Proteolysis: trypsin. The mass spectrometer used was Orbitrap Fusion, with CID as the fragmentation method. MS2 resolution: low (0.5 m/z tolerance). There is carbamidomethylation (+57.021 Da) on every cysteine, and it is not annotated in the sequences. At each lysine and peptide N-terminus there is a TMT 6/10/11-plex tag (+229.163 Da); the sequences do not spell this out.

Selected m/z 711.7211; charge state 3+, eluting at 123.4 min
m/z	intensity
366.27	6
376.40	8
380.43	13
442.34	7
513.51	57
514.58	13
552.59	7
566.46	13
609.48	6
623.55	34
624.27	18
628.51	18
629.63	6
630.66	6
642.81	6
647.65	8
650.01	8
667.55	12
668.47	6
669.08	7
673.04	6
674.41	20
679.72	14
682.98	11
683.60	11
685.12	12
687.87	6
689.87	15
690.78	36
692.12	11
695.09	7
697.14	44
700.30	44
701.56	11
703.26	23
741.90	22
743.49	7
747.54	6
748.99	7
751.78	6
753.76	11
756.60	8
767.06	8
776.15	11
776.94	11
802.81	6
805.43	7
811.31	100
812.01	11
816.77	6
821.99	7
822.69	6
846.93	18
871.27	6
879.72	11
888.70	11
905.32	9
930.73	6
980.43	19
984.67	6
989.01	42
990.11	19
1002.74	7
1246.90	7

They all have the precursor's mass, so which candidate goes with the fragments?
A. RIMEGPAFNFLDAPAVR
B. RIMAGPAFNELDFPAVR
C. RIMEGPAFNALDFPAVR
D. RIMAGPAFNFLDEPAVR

The answer is A. Series b and y, matched ions: 19 for A, 7 for B, 13 for C and 8 for D.

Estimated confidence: very strong
Labelled peaks: 442.34 [y4] | 513.51 [y5 +A] | 628.51 [y6 +D] | 888.70 [y8 +FL] | 1002.74 [y9 +N] | 380.43 [b4(2+)] | 816.77 [b5 +G] | 984.67 [b7 +PA] | 623.55 [b9(2+) +FN] | 697.14 [b10(2+) +F] | 753.76 [b11(2+) +L] | 811.31 [b12(2+) +D] | 846.93 [b13(2+) +A] | 930.73 [b15(2+) +PA] | 980.43 [b16(2+) +V] | 566.46 [b8(2+) or y10-18(2+)] | 514.58 [y5 isotope] | 629.63 [y6 isotope]